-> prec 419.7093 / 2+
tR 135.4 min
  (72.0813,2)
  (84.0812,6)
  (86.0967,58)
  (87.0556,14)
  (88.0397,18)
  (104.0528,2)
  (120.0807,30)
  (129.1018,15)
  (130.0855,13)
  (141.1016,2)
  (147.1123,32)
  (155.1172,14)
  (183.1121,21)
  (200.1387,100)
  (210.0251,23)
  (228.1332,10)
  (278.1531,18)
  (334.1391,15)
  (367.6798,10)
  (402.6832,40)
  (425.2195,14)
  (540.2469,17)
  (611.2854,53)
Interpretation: NLADFMK
Certainty: 99%
Mods: none
Molecular formula: C37H59N9O11S
Matched intensity: 79%
Bonds covered: 5 of 6
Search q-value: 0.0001
Protein's organism: Pseudomonas putida
Precursor neutral mass: 837.404 Da
Peak identities:
147.1123	y1
278.1531	y2
425.2195	y3
540.2469	y4
611.2854	y5
228.1332	b2
129.1018	y1-H2O
130.0855	y1-NH3
87.0556	a1
200.1387	a2
334.1391	int(ADF)
84.0812	imm. K-NH3
86.0967	imm. L/I
88.0397	imm. D
104.0528	imm. M
120.0807	imm. F

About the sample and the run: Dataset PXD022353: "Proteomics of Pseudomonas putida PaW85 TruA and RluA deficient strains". Source species: Pseudomonas putida KT2440. Conditions of this sample: strain: PaW85 (KT2440 isogenic); material: whole cells; genotype: wild type; medium: M9 glucose + casamino acids; time: mid-log phase. Proteins were cut into peptides with trypsin. The mass spectrometer was LTQ Orbitrap XL.